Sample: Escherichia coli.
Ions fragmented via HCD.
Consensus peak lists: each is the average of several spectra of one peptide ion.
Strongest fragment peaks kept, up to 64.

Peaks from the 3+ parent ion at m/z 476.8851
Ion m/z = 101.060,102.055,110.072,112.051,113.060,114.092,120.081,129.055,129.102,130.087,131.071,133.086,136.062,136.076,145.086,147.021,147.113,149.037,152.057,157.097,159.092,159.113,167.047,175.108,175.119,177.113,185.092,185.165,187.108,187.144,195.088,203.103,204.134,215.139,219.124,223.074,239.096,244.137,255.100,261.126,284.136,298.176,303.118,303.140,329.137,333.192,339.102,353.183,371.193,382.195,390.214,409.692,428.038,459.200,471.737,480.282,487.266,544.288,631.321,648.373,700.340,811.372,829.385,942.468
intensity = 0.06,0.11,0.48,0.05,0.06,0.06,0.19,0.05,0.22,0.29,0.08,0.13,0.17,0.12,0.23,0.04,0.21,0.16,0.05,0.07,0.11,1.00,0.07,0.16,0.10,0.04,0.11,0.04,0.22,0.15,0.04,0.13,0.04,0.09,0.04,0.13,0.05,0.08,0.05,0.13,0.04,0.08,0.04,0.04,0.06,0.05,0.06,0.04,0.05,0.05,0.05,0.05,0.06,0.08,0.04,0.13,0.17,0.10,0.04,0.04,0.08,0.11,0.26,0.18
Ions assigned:
- imm E, 102.055
- y1-H2O, 129.102
- y1-NH3, 130.087
- y1, 147.113
- imm W, 159.092
- a2, 159.113
- b2, 187.108
- y4 2+, 244.137
- y2, 333.192
- b4-H2O, 371.193
- y3, 390.214
- y9-H3PO4 2+, 471.737
- y4, 487.266
- y5, 544.288
- y8-H3PO4, 829.385
- y9-H3PO4, 942.468
Assignment: SVTTLES[Phospho]SGPGWK (highly likely); else SVTTLESS[Phospho]GPGWK (less likely)
PTMs: phosphorylation on S7
Matched intensity: 42%
Bonds covered: 6 of 12